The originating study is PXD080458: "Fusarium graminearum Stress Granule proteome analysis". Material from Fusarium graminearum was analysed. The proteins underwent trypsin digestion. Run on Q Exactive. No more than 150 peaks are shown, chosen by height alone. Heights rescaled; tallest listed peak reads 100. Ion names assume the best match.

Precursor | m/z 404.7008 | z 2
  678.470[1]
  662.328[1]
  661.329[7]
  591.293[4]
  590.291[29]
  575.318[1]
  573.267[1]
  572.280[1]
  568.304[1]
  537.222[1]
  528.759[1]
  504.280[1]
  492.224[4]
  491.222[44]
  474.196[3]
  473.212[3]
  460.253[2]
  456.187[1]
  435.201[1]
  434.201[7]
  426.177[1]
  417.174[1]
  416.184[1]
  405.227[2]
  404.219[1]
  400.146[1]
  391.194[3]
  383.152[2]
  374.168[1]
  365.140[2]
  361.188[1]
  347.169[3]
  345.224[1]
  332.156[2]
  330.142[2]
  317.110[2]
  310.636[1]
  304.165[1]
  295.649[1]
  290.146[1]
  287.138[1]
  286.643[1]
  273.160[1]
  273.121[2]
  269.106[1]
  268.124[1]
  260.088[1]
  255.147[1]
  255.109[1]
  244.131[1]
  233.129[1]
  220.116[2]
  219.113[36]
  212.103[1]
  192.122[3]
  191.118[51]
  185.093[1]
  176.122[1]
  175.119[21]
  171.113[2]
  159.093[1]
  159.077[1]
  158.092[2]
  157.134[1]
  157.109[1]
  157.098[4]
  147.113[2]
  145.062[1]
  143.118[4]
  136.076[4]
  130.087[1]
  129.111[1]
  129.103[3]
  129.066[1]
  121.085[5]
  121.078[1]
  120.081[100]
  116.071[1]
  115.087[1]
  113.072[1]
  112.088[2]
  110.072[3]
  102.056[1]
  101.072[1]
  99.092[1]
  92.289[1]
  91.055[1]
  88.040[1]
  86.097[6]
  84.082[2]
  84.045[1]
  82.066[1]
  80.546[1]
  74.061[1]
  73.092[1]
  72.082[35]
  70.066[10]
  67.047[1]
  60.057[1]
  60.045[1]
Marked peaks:
y1	175.119
y2	290.146
y3	347.169
y4	434.201
y5	491.222
y6	590.291
y6^2	295.649
y7	661.329
b2	219.113
y1-H2O	157.109
y1-NH3	158.092
y2-NH3	273.121
y3-NH3	330.142
y4-NH3	417.174
y5-H2O	473.212
y5-NH3	474.196
y6-H2O	572.280
y6-NH3	573.267
y6-H2O^2	286.643
y6-NH3^2	287.138
a2	191.118
internal VG-CO	129.103
internal AV-CO	143.118
internal GS	145.062
internal VG	157.098
internal AV	171.113
internal VGS	244.131
internal SGD	260.088
internal GSGD	317.110
Imm-S	60.045
Imm-V	72.082
Imm-D	88.040
Imm-R-NH3	112.088
Imm-F	120.081
Imm-F M+1	121.085
y1 M+1	176.122
a2 M+1	192.122
b2 M+1	220.116
y4 M+1	435.201
y5 M+1	492.224
y6 M+1	591.293
y7 M+1	662.328
Possible peptides:
1) FAVGSGDR, probability 99%
Modifications: none
Chemical formula: C34H53N11O12
Monoisotopic mass: 807.3875 Da
Mass error: -0.6 ppm
Explained intensity: 85%
Backbone bonds with an ion: 7 of 7
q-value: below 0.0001
Protein: Actin-related protein 2/3 complex subunit (FUG_LOCUS145435, A0A2H3FIP8)
Organism: Gibberella zeae